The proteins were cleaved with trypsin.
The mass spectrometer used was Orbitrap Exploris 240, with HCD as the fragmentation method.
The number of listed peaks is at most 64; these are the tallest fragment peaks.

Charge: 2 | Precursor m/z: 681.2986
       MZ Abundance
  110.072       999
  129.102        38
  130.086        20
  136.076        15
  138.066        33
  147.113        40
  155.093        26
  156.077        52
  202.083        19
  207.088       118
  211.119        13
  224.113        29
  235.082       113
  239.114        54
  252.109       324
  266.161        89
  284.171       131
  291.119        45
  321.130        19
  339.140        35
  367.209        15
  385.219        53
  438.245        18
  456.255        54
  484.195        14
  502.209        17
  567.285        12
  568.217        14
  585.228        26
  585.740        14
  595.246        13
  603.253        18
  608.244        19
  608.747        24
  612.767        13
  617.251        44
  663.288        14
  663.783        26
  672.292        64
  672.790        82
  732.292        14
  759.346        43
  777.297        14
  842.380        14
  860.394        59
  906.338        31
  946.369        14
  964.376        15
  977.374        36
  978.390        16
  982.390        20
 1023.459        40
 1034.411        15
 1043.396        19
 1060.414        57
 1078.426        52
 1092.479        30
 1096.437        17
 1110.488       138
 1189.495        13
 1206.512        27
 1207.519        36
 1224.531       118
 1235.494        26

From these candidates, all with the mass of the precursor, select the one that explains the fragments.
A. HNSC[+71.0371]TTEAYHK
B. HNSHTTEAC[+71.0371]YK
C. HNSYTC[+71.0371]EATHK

Option: C; peptide: HNSYTC[+71.0371]EATHK.

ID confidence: 90%
Fragment matches: 110.072 -> H immonium, 129.102 -> y1-18, 130.086 -> y1-17, 136.076 -> Y immonium, 147.113 -> y1, 202.083 -> internal NS, 211.119 -> internal TH-28, 224.113 -> a2, 235.082 -> b2-17, 239.114 -> internal TH, 252.109 -> b2, 266.161 -> y2-18, 284.171 -> y2, 321.130 -> b3-18, 339.140 -> b3, 367.209 -> y3-18, 385.219 -> y3, 438.245 -> y4-18, 456.255 -> y4, 484.195 -> b4-18, 502.209 -> b4, 567.285 -> y5-18, 603.253 -> b5, 608.244 -> b10^2+, 608.747 -> b10^2+ M+1, 612.767 -> y10^2+, 672.292 -> prec-18^2+, 672.790 -> prec-17^2+, 759.346 -> y6, 777.297 -> b6, 842.380 -> y7-18, 860.394 -> y7, 906.338 -> b7, 977.374 -> b8, 1023.459 -> y8, 1060.414 -> b9-18, 1078.426 -> b9, 1092.479 -> y9-18, 1110.488 -> y9, 1206.512 -> y10-18, 1207.519 -> y10-18 M+1, 1224.531 -> y10